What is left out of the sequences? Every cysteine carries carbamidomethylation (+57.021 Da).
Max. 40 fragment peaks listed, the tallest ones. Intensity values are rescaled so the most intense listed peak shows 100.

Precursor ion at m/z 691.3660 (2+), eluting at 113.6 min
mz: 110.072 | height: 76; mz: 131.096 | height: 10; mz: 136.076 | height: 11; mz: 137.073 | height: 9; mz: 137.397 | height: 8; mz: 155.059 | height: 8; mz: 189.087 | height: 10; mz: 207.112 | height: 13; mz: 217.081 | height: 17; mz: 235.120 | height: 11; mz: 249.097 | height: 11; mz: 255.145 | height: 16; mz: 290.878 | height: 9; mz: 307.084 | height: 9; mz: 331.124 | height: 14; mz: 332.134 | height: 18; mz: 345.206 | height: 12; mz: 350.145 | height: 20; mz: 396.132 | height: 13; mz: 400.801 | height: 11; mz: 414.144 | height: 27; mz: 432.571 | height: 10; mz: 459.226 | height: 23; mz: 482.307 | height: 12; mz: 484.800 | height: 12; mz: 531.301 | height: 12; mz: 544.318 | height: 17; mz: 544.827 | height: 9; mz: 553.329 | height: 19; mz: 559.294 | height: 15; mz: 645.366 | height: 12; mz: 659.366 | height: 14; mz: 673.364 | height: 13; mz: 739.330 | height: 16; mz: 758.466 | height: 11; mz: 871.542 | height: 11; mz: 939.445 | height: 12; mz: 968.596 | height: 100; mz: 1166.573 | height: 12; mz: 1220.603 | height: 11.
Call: M[Oxidation]EHPLLYPLPR
P(correct): 99%
PTMs: oxidation on M1
Calculated mass: 1380.7224 Da
Mass error: -3.6 ppm
Share of listed intensity explained: 56%
Backbone bonds with an ion: 6 of 10
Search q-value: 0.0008
Protein match: Lipoxygenase (LOC112292817, A4ZFY7)
Protein positions: 416-426
Peaks accounted for: {"110.072": "imm H", "136.076": "imm Y", "235.120": "HP internal", "255.145": "y(2)-17", "350.145": "b(3)-64", "396.132": "b(3)-18", "414.144": "b(3)", "482.307": "y(4)", "484.800": "y(8)(2+)", "553.329": "y(9)(2+)", "645.366": "y(5)", "659.366": "parent-64(2+)", "673.364": "b(6)-64", "758.466": "y(6)", "871.542": "y(7)", "968.596": "y(8)"}

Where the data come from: Derived from Physcomitrium patens. Sample conditions: material: protonema; treatment: low light; mixed genotypes: wild type background (plastid roGFP2 sensor line) and gr1 knockout. The protease used was trypsin. Spectra were recorded on Q Exactive using HCD fragmentation.